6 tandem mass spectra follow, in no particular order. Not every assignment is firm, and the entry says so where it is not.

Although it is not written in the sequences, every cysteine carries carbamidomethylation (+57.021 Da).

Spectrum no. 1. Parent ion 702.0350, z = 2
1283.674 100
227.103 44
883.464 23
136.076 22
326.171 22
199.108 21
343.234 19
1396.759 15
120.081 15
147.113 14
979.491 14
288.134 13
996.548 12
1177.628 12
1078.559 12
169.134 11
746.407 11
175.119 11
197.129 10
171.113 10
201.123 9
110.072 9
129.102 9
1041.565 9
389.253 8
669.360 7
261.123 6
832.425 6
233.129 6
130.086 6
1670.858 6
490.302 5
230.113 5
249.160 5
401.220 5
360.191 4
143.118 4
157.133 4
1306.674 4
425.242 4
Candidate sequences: none found
Measured neutral mass: 1402.055 Da

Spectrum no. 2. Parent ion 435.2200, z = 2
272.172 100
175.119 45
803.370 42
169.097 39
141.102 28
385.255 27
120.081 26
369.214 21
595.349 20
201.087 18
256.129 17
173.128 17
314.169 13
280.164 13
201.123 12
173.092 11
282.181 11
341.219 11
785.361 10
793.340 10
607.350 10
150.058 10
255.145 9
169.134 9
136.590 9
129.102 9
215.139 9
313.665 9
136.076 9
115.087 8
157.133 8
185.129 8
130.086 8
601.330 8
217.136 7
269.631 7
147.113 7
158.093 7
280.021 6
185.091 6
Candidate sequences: no reliable match
Measured neutral mass: 868.425 Da

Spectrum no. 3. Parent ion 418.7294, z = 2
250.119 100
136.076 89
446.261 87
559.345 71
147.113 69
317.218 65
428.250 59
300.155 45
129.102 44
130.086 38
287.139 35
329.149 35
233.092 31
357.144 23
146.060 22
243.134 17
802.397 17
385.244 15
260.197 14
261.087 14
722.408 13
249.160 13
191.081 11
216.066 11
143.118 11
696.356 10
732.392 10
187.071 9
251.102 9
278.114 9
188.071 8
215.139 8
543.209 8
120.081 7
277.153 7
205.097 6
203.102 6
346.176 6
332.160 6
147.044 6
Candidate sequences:
1. NYIEGIK, very likely
Intensity explained: 72%; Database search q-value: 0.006; Measured neutral mass: 835.444 Da
Interpreted peaks: a2 at 250.119, immonium Y at 136.076, y4 at 446.261, y5 at 559.345, y1 at 147.113, y3 at 317.218, y4-H2O at 428.250, int(IEG) at 300.155, y1-H2O at 129.102, y1-NH3 at 130.086, int(IE) at 243.134, y2 at 260.197, b2-NH3 at 261.087, y6 at 722.408, int(YI-CO) at 249.160, int(EG) at 187.071, b2 at 278.114, int(IE-CO) at 215.139, int(YI) at 277.153

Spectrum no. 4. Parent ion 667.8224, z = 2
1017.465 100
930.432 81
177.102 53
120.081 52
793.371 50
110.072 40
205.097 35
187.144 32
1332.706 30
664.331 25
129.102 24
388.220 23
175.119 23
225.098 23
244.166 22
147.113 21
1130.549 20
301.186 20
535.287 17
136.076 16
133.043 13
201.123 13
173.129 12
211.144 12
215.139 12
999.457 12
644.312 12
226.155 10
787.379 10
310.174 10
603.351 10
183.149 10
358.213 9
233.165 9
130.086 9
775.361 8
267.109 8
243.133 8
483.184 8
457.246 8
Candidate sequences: none found
Measured neutral mass: 1333.630 Da

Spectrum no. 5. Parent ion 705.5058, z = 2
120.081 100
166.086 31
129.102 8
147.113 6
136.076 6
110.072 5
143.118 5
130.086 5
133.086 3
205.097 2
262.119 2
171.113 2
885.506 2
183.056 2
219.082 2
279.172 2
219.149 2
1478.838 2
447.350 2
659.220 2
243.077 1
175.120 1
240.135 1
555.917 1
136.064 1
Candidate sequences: unassigned
Measured neutral mass: 1408.997 Da

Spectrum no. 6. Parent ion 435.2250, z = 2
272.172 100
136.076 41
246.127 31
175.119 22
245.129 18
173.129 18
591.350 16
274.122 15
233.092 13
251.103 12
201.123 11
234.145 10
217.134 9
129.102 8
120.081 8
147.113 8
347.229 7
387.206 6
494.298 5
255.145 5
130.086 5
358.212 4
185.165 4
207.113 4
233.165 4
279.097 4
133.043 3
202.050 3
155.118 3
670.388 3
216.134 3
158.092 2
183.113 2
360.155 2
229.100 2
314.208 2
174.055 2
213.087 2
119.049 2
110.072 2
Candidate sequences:
1. YDPFISK, very likely
Intensity explained: 31%; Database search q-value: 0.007; Measured neutral mass: 868.435 Da
Interpreted peaks: immonium Y at 136.076, y5 at 591.350, a2 at 251.103, y2 at 234.145, y1-H2O at 129.102, immonium F at 120.081, y1 at 147.113, y3 at 347.229, y4 at 494.298, y1-NH3 at 130.086, int(PFI) at 358.212, b2 at 279.097, y2-H2O at 216.134, int(DPF) at 360.155

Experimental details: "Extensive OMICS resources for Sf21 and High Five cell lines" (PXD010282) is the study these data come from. Organisms in this study: Spodoptera frugiperda and Trichoplusia ni. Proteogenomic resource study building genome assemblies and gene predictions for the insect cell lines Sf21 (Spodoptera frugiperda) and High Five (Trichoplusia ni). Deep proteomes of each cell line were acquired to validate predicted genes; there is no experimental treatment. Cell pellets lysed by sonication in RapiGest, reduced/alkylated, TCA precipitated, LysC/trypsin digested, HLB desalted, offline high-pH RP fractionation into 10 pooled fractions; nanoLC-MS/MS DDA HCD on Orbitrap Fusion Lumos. enzyme=trypsin. Where isotope peaks gave a fragment's charge, it was converted to its singly charged m/z.